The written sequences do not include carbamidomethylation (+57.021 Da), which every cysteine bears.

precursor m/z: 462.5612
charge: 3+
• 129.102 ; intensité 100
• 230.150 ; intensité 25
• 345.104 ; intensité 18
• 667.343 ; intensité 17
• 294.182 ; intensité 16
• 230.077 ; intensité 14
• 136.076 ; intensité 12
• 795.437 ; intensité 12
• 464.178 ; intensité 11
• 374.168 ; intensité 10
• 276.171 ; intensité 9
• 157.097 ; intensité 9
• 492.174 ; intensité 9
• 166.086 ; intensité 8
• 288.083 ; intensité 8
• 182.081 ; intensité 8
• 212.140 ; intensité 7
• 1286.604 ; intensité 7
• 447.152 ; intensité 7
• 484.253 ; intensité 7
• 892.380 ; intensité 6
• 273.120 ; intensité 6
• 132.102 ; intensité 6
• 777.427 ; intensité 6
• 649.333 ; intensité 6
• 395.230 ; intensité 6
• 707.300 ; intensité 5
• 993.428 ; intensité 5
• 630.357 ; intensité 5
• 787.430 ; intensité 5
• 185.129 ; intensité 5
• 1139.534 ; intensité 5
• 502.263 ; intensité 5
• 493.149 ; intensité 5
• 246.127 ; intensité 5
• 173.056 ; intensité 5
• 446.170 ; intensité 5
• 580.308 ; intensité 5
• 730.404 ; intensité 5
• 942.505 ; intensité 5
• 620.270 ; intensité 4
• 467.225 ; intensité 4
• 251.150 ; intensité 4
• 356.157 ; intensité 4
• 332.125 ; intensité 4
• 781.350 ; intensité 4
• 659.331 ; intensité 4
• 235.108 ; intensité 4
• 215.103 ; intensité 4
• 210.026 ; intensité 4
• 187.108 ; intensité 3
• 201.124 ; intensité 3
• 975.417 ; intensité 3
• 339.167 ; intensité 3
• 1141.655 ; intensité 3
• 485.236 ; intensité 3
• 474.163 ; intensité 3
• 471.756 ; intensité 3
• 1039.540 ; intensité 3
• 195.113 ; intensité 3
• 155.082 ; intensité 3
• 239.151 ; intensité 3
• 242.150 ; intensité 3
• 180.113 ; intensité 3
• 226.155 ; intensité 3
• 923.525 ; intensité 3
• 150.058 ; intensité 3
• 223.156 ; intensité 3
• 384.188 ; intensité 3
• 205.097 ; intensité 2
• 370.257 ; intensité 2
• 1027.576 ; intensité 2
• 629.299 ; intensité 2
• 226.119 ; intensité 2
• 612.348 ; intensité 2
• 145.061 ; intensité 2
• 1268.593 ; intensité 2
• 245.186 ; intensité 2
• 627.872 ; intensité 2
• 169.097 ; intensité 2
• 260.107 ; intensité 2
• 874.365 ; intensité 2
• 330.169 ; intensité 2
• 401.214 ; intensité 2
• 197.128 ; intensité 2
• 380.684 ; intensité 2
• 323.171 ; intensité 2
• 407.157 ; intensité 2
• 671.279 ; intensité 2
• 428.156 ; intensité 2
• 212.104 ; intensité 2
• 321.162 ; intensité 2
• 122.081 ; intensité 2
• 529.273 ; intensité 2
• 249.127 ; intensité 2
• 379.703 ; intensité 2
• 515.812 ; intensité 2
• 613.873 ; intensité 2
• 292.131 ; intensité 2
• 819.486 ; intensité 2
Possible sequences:
#1 VGGDDFKSGQTKF (99%)
Modifications: none; Calculated mass: 1384.6623 Da; Intensity explained: 46%; Source protein: Inositol-3-phosphate synthase (inos-1, G5ED01); Position in protein: 308-320; Organism: Caenorhabditis elegans; Neutral mass: 1384.662 Da; Residues whose order the peaks leave open: G3-D4, G9-Q10
Assigned peaks: [(129.102, "a2"), (157.097, "b2"), (166.086, "y1"), (230.077, "GGD internal"), (273.120, "SGQ internal"), (276.171, "y2-18"), (288.083, "GDD internal"), (294.182, "y2"), (345.104, "GGDD internal"), (374.168, "SGQT internal"), (395.230, "y3"), (401.214, "KSGQ internal"), (471.756, "y8^2+"), (529.273, "y9^2+"), (580.308, "y5"), (649.333, "y6-18"), (667.343, "y6"), (777.427, "y7-18"), (795.437, "y7"), (942.505, "y8"), (1268.593, "y12-18"), (1286.604, "y12")]

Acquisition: Organism of origin: Caenorhabditis elegans. The sample: strain: syp-4::ha(ie29); gfp::cosa-1(meIs8); genotype: HA-tagged SYP-4, GFP-tagged COSA-1; material: meiotic nuclei from germline; time: young adult (48 hours after L1); medium: peptone-enriched nematode growth medium with E. coli OP50; treatment: bait: anti-HA antibody (SYP-4::HA); extract: anti-HA immunoprecipitation, in-gel digestion. The sample was digested using chymotrypsin.